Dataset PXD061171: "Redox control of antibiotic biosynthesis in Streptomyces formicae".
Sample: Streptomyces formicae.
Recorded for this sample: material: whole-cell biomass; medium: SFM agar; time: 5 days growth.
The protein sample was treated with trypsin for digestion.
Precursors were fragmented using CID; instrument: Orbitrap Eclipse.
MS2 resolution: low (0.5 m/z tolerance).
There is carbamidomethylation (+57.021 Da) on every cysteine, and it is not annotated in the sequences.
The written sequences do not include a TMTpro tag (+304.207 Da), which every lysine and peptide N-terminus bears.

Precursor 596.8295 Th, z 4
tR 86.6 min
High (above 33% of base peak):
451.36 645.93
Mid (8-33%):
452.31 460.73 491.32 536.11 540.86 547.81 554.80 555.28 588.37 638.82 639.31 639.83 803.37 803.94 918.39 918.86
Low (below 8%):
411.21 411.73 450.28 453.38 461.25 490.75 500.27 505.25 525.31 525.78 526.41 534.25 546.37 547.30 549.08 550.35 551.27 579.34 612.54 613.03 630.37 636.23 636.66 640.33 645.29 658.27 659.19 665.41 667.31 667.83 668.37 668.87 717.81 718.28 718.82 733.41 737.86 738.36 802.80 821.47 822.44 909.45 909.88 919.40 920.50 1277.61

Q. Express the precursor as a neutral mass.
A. Neutral mass: 2383.289 Da; formula: (m/z − 1.00728) × 4.

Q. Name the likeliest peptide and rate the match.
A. SLCGVVEQVGTGIDDVK (0.99)

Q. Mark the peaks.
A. 451.36 y1, 452.31 y1 isotope, 460.73 b6^2, 505.25 b2, 550.35 y2, 555.28 y8^2, 639.31 b9^2, 668.37 y10^2, 803.37 b5-18 or b13^2, 821.47 b5, 918.39 b15^2

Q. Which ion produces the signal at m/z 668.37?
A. The ion y10^2 gives the peak at m/z 668.37; it corresponds to the last 10 residues (QVGTGIDDVK), charge 2+.

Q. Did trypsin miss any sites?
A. None.

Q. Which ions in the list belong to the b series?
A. b2, b5, b6, b9 and b15.